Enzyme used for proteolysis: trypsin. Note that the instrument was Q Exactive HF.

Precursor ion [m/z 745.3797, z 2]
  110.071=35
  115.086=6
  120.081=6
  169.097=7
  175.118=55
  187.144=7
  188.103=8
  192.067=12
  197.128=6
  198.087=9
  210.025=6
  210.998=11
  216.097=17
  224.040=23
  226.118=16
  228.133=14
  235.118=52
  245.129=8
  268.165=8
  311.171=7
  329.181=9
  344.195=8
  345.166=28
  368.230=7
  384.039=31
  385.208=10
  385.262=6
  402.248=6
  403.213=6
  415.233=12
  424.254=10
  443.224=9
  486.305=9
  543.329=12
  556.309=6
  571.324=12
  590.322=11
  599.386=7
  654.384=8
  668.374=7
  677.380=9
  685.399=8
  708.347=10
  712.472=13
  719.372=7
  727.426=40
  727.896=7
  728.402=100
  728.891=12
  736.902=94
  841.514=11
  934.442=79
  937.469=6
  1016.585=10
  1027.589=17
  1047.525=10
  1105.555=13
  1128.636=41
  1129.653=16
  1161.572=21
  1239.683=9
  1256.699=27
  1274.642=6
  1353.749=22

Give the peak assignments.
| m/z | ion |
|---|---|
| 120.081 | immonium F |
| 175.118 | y(1) |
| 188.103 | a(2) |
| 198.087 | b(2)-H2O |
| 216.097 | b(2) |
| 311.171 | b(3)-H2O |
| 329.181 | b(3) |
| 403.213 | y(3) |
| 443.224 | b(4) |
| 556.309 | b(5) |
| 708.347 | y(6) |
| 934.442 | y(8) |
| 1047.525 | y(9) |
| 1161.572 | y(10) |
| 1274.642 | y(11) |

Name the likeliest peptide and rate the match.
NTLNLPETGFPMR
Reliability: 99%

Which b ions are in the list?
b2, b3, b4 and b5.

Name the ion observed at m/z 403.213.
At m/z 403.213 the ion is y(3), which denotes the last 3 residues (PMR), charge 1+.